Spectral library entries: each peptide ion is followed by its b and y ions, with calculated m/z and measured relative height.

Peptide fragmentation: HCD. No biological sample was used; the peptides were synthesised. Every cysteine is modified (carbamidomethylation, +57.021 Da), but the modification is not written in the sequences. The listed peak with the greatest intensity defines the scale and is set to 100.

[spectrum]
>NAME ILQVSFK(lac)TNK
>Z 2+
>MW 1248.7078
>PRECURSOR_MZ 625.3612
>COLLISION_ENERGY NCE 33
m/z	height	Ion
1136.6310	15	y(9)
1023.5469	60	y(8)
895.4883	81	y(7)
796.4199	100	y(6)
709.3879	25	y(5)
562.3195	29	y(4)
512.2771	3	y(8)(2+)
454.3024	4	b(4)
398.7136	6	y(6)(2+)
362.2034	32	y(3)
355.2340	37	b(3)
355.1976	2	y(5)(2+)
261.1557	14	y(2)
227.1754	35	b(2)
147.1128	10	y(1)

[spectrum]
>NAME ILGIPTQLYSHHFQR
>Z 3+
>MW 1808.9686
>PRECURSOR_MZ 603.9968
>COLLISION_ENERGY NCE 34
m/z	height	Ion
1413.7021	11	y(11)
1316.6494	8	y(10)
1215.6018	12	y(9)
1087.5432	28	y(8)
974.4591	48	y(7)
848.9495	4	y(14)(2+)
811.3958	39	y(6)
792.4075	12	y(13)(2+)
763.8968	3	y(12)(2+)
724.3638	17	y(5)
707.3547	100	y(11)(2+)
658.8284	17	y(10)(2+)
608.3045	9	y(9)(2+)
544.2752	5	y(8)(2+)
450.2459	20	y(3)
303.1775	7	y(2)
294.1561	2	y(4)(2+)
284.1969	57	b(3)
227.1754	39	b(2)
175.1190	36	y(1)

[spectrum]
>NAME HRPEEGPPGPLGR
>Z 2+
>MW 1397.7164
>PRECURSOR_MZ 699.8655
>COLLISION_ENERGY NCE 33
m/z	height	Ion
1105.5636	100	y(11)
957.4537	8	b(9)
750.4257	27	y(8)
693.4042	10	y(7)
649.3052	19	b(5)
631.3360	10	y(12)(2+)
294.1673	55	b(2)
232.1404	7	y(2)
175.1190	48	y(1)

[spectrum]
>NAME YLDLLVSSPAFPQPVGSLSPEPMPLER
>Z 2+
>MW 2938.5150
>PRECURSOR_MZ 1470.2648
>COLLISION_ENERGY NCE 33
m/z	height	Ion
1733.8890	62	y(16)
1508.7777	50	y(14)
1312.6566	31	y(12)
1255.6351	15	y(11)
1055.5190	22	y(9)
968.4870	55	y(8)
742.3916	49	y(6)
618.3497	31	b(5)
514.2984	26	y(4)
505.2657	62	b(4)
392.1816	100	b(3)
277.1547	28	b(2)
175.1190	28	y(1)

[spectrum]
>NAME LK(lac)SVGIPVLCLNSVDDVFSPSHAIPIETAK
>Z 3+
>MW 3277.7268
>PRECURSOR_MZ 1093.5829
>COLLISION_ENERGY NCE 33
m/z	height	Ion
1726.8646	7	y(16)
1611.8376	9	y(15)
1496.8108	8	y(14)
1397.7423	21	y(13)
1390.2203	5	y(26)(2+)
1250.6740	18	y(12)
1163.6418	25	y(11)
842.4982	10	y(8)
771.4611	10	y(7)
670.4134	8	b(6)
658.3770	100	y(6)
557.3293	9	b(5)
448.2402	11	y(4)
401.2395	21	b(3)
384.2367	3	b(7)(2+)
319.1976	9	y(3)
314.2074	38	b(2)
218.1499	7	y(2)
201.1234	8	b(3)(2+)
147.1128	13	y(1)

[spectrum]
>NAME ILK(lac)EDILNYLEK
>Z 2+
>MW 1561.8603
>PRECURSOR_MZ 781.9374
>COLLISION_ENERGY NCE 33
m/z	height	Ion
1336.6995	42	y(10)
1136.5834	100	y(9)
1007.5408	89	y(8)
892.5139	32	y(7)
784.4451	11	b(6)
779.4298	75	y(6)
725.3954	15	y(11)(2+)
671.3610	23	b(5)
668.8534	13	y(10)(2+)
666.3457	72	y(5)
644.3634	8	b(10)(2+)
556.3341	11	b(4)
552.3028	49	y(4)
504.2740	12	y(8)(2+)
427.2915	95	b(3)
389.2395	56	y(3)
276.1554	43	y(2)
227.1754	57	b(2)
147.1128	47	y(1)

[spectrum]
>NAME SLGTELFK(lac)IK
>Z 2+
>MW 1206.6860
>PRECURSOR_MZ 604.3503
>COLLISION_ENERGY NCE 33
m/z	height	Ion
849.5081	25	y(6)
720.4655	79	y(5)
607.3813	100	y(4)
460.3130	62	y(3)
260.1969	28	y(2)
258.1448	79	b(3)
201.1234	36	b(2)
147.1128	58	y(1)

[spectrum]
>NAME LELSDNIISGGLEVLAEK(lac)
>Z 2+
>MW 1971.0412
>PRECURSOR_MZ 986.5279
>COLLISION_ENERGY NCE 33
m/z	height	Ion
1341.6897	2	b(13)
1300.7358	30	y(12)
1212.6471	2	b(12)
1187.6519	100	y(11)
1099.5630	2	b(11)
1074.5677	83	y(10)
785.4039	10	b(7)
672.3199	5	b(6)
558.2770	6	b(5)
443.2500	27	b(4)
356.2180	2	b(3)
243.1339	9	b(2)
219.1339	4	y(1)

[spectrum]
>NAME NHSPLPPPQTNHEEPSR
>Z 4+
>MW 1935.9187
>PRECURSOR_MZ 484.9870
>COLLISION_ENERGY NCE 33
m/z	height	Ion
1194.5498	5	y(10)
969.4385	4	y(8)
868.3907	4	y(7)
754.3478	9	y(6)
694.8313	5	y(12)(2+)
646.3049	10	y(11)(2+)
617.2889	17	y(5)
597.7785	11	y(10)(2+)
549.2780	100	b(5)
488.2463	12	y(4)
485.2229	5	y(8)(2+)
463.5566	4	y(12)(3+)
436.1939	11	b(4)
431.2057	9	y(11)(3+)
377.6776	9	y(6)(2+)
359.2037	22	y(3)
339.1411	36	b(3)
323.6690	7	b(6)(2+)
252.1091	40	b(2)
175.1190	19	y(1)

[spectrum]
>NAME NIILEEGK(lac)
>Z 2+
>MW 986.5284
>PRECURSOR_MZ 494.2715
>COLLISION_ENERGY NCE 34
m/z	height	Ion
873.4928	2	y(7)
760.4087	100	y(6)
647.3246	62	y(5)
534.2406	35	y(4)
405.1980	42	y(3)
341.2183	7	b(3)
228.1343	41	b(2)

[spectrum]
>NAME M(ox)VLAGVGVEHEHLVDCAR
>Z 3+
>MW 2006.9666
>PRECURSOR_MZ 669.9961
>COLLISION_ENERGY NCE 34
m/z	height	Ion
1421.6591	4	y(12)
1138.5562	11	b(11)
789.3781	27	y(14)(2+)
711.3331	13	y(12)(2+)
488.2537	5	b(5)
431.2323	7	b(4)
360.1952	91	b(3)
247.1111	100	b(2)
246.1561	5	y(2)
175.1190	33	y(1)